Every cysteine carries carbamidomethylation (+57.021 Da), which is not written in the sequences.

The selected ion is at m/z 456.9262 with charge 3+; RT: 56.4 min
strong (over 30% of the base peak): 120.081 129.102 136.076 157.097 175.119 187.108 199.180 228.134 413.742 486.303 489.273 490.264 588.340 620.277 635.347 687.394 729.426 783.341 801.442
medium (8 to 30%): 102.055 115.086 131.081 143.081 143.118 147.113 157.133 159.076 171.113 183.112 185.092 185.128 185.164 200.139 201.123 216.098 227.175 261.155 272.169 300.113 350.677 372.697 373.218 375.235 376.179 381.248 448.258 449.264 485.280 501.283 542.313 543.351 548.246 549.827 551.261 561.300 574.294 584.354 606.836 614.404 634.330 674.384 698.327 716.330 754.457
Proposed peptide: VGEERPLALATGR (highly likely)
Modified residues: none | Molecular formula: C58H101N19O19 | Precursor error: +3.4 ppm | Bond coverage: 5 of 12 | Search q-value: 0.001 | Measured neutral mass: 1367.757 Da
Fragment assignments:
102.055: imm. E
129.102: a2
157.097: b2
175.119: y1
542.313: y10²⁺
588.340: y6
606.836: y11²⁺
635.347: y12²⁺

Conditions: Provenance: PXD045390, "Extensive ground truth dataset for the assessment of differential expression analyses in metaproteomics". The peptides come from proteins digested with trypsin. Fragmentation by HCD; spectra measured on Orbitrap Exploris 480.